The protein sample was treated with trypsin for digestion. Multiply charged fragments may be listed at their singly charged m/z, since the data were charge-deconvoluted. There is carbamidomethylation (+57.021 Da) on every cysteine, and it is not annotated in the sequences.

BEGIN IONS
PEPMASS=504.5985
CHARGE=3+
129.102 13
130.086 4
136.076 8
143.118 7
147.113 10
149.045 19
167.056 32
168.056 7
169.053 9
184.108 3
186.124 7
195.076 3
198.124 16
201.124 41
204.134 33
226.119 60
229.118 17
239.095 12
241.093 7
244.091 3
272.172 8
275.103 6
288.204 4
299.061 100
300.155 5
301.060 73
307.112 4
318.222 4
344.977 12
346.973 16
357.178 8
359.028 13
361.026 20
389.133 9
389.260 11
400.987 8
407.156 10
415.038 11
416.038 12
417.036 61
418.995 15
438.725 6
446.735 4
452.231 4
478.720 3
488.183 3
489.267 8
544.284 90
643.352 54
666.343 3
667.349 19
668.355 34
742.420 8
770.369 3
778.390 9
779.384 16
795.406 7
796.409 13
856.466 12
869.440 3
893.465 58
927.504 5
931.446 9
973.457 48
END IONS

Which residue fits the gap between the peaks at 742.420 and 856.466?
The spacing of 114.046 matches asparagine (N), whose residue mass is 114.043.

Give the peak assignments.
- a(2), 201.124
- b(2), 229.118
- y(2), 272.172
- b(3), 300.155
- b(4), 357.178
- y(5), 544.284
- y(6), 643.352
- y(7), 742.420
- b(8), 770.369
- y(8), 856.466
- b(9), 869.440
- y(9), 927.504

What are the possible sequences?
DLAGVEANVVGSQPR [secure]